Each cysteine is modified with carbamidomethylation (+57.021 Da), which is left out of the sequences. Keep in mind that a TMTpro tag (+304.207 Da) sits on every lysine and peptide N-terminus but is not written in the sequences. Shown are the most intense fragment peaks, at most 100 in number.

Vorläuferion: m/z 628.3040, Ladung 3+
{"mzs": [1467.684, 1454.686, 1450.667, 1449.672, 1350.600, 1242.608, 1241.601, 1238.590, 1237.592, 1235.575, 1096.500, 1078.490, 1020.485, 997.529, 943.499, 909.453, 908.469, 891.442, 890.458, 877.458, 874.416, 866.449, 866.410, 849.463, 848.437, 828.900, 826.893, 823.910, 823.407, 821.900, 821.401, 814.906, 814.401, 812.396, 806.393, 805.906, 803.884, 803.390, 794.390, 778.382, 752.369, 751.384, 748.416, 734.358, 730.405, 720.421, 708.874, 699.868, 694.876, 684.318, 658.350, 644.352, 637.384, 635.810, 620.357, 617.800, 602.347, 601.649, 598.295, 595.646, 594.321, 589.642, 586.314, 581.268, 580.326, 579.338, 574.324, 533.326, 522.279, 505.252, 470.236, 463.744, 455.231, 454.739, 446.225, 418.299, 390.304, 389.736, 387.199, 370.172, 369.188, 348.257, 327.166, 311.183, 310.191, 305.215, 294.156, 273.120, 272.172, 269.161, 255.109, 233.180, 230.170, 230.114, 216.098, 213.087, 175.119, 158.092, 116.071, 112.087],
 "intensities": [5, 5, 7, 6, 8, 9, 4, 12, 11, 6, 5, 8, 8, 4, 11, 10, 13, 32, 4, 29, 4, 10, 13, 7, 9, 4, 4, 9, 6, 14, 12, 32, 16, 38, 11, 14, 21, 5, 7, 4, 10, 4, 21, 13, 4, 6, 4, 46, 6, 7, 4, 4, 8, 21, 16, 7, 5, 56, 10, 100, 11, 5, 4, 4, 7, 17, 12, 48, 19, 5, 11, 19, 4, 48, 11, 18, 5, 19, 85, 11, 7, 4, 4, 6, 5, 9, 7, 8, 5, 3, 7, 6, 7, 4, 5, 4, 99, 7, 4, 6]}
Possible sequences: {"LDSQEPGRQT[Phospho]PDR": "99%"}
PTMs: phosphorylation on T10; Intensity explained: 49%; Cleavages seen: 9 of 12; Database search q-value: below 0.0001; Protein's organism: Homo sapiens; Precursor neutral mass: 1881.890 Da; Order not fixed by the main ion series: P6-R8, P11-D12
Marked peaks:
| m/z | ion |
|---|---|
| 112.087 | immonium R-NH3 |
| 158.092 | y1-NH3 |
| 175.119 | y1 |
| 213.087 | internal PD |
| 216.098 | internal SQ |
| 273.120 | y2-NH3 |
| 305.215 | whole tag |
| 311.183 | internal PGR |
| 369.188 | y3-H2O |
| 370.172 | y3-NH3 |
| 387.199 | y3 |
| 390.304 | a1 |
| 418.299 | b1 |
| 454.739 | y8-H3PO4(2+) |
| 470.236 | y4-H3PO4 |
| 533.326 | b2 |
| 594.321 | b8(2+) |
| 595.646 | precursor-H3PO4(3+) |
| 598.295 | y5-H3PO4 |
| 602.347 | b3-H2O |
| 620.357 | b3 |
| 658.350 | b9(2+) |
| 684.318 | y12-H3PO4(2+) |
| 699.868 | b10-H3PO4(2+) |
| 720.421 | a4 |
| 730.405 | b4-H2O |
| 748.416 | b4 |
| 805.906 | b12-H3PO4(2+) |
| 849.463 | a5 |
| 877.458 | b5 |
| 908.469 | y8-H3PO4 |

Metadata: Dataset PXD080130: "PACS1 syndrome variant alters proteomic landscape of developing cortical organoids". Sample: Homo sapiens. Conditions of this sample: material: cortical organoids. Proteins were cut into peptides with trypsin. Run on Orbitrap Fusion Lumos, fragmented with HCD.